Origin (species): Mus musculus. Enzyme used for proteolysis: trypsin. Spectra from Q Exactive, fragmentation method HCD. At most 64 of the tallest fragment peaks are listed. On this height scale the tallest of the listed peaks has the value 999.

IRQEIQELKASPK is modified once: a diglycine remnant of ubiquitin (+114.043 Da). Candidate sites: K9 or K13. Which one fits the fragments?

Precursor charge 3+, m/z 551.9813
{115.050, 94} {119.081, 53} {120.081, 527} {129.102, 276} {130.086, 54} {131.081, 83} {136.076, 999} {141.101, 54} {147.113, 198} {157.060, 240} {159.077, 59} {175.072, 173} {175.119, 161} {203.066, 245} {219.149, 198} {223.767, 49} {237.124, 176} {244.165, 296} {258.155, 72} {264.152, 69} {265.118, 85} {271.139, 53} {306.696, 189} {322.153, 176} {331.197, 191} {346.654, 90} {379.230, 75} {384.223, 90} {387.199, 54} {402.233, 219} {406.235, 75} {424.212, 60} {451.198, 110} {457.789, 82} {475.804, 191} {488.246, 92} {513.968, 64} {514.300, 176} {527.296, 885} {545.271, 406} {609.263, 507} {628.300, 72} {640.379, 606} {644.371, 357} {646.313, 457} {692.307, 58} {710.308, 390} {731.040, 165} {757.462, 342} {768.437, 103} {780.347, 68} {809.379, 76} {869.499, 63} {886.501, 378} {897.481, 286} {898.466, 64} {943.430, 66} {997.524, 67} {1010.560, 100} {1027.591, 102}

Placement on K9 fits y1 at 147.113, y2 at 244.165 and y4 at 402.233; placement on K13 does not. The location is K9: IRQEIQELK[+114.0429]ASPK.

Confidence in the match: 99%
Fragment ions:
* 129.102 = y1-H2O
* 130.086 = y1-NH3
* 147.113 = y1
* 244.165 = y2
* 264.152 = b4++
* 331.197 = y3
* 379.230 = y6++
* 384.223 = y4-H2O
* 402.233 = y4
* 514.300 = int(LK[+114.0429]AS)
* 527.296 = b4
* 640.379 = b5
* 644.371 = y5
* 757.462 = y6
* 768.437 = b6
* 886.501 = y7
* 897.481 = b7
* 997.524 = y8-NH3
* 1010.560 = b8